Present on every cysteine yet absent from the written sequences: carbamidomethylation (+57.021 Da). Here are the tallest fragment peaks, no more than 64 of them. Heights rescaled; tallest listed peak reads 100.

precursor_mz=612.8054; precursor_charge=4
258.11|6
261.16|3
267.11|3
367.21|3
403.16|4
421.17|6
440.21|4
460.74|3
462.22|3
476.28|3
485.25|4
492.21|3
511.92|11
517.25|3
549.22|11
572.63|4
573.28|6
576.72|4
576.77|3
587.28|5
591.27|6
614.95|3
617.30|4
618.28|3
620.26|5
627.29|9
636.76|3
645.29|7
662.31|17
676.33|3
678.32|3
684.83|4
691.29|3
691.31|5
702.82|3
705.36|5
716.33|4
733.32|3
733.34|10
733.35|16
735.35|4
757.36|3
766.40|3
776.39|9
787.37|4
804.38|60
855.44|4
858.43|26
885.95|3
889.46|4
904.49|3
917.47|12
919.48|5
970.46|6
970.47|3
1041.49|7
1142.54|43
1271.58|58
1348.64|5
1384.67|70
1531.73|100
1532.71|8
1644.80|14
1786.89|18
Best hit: AGYEQIAAIFLETADNEKEHAK (0.99)
Formula: C108H166N28O37
Precursor error: -1.8 ppm
Backbone bonds with an ion: 12 of 21
From protein: Rubrerythrin (Amuc_2072, B2UPB0)
Measured neutral mass: 2447.192 Da
Peaks accounted for: 855.44 [y7], 970.46 [y8 +D], 1041.49 [y9 +A], 1142.54 [y10 +T], 1271.58 [y11 +E], 1384.67 [y12 +L], 462.22 [y12+++], 1531.73 [y13 +F], 1644.80 [y14 +I], 858.43 [y15++ +A], 572.63 [y15+++], 1786.89 [y16 +A], 421.17 [b4], 549.22 [b5 +Q], 662.31 [b6 +I], 733.35 [b7 +A], 804.38 [b8 +A], 917.47 [b9 +I], 627.29 [y11-H2O++], 757.36 [y13-H2O++], 403.16 [b4-H2O], 645.29 [b6-NH3], 716.33 [b7-NH3], 705.36 [a7], 776.39 [a8], 258.11 [internal-EQ], 261.16 [internal-IF]

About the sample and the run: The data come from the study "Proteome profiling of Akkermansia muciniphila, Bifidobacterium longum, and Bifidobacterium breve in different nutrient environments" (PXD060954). The sample was obtained from Akkermansia muciniphila ATCC BAA-835. Cell pellets lysed in 8 M urea, reduced, FASP alkylation and trypsin digestion, C18 ZipTip desalting; nanoElute C18 (25 cm Aurora) separation on a timsTOF Pro in positive DDA-PASEF mode; spectral counting (NSAF) quantification. Sample details: strain: ATCC BAA-835; treatment: monoculture; medium: BHI base medium; material: cell pellet; time: 24 h. The peptides result from digestion with trypsin. Instrument = timsTOF Pro.